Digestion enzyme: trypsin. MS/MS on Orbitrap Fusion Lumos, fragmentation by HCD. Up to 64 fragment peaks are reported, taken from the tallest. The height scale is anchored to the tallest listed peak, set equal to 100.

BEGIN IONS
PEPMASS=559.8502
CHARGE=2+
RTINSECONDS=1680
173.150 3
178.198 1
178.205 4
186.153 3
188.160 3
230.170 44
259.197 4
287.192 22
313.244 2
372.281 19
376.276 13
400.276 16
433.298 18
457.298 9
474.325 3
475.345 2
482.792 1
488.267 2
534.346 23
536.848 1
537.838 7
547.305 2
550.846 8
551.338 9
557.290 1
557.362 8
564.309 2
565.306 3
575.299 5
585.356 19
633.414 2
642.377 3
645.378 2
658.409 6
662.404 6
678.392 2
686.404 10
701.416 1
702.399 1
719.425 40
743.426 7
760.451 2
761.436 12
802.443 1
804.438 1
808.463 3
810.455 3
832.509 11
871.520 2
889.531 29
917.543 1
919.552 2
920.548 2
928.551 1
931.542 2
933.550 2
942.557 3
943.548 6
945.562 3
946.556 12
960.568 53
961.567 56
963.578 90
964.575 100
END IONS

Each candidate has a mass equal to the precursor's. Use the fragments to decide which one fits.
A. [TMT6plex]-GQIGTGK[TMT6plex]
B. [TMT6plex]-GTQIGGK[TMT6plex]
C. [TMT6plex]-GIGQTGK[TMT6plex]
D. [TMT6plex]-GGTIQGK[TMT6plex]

Answer: C, [TMT6plex]-GIGQTGK[TMT6plex]. How many b and y ions does each candidate match? 8 for A, 6 for B, 12 for C and 6 for D.

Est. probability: 99%
Annotated peaks:
376.276 y1
433.298 y2
534.346 y3
662.404 y4
719.425 y5
832.509 y6
287.192 b1
400.276 b2
457.298 b3
585.356 b4
686.404 b5
743.426 b6
645.378 y4-NH3
701.416 y5-H2O
702.399 y5-NH3
259.197 a1
372.281 a2
557.362 a4
658.409 a5
550.846 parent-H2O²⁺
551.338 parent-NH3²⁺
230.170 cleaved tag